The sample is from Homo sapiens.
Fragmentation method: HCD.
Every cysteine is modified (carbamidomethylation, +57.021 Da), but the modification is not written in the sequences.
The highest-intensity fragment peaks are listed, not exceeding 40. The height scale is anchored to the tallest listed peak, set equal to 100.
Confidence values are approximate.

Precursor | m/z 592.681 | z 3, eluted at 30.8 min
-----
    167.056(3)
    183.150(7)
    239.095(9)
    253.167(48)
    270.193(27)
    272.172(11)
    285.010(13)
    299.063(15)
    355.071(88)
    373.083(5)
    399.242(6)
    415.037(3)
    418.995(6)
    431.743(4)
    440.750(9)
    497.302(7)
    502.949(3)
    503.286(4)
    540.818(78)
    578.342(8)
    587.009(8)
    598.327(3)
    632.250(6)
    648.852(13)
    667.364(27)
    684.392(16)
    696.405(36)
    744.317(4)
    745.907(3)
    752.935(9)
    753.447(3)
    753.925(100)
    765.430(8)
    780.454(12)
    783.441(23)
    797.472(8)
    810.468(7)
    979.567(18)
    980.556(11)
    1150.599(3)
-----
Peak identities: 272.172 [y2 +PR]; 684.392 [y6]; 797.472 [y7 +L]; 399.242 [y7^2+]; 497.302 [y9^2+ +PV]; 540.818 [y10^2+ +S]; 598.327 [y11^2+ +D]; 648.852 [y12^2+ +T]; 753.925 [y14^2+ +PI]; 502.949 [y14^3+]; 270.193 [b2 +LR]; 696.405 [b6]; 783.441 [b7 +S]; 440.750 [b8^2+ +P]; 979.567 [b9 +V]; 752.935 [b14^2+]; 667.364 [y6-17]; 780.454 [y7-17]; 253.167 [b2-17]; 765.430 [b7-18]; 431.743 [b8-18^2+]; 587.009 [precursor-17^3+]; 503.286 [y14^3+ M+1]
Peptide candidates:
#1 LRPITDSPVLGAQRPR (0.99)
Modifications: none
Molecular formula: C77H134N26O22
Matched intensity: 71%
Cleavages seen: 9 of 15
Source protein: Methionine adenosyltransferase 2 subunit beta (MAT2B, Q9NZL9)
Taxon: Homo sapiens
Measured neutral mass: 1775.021 Da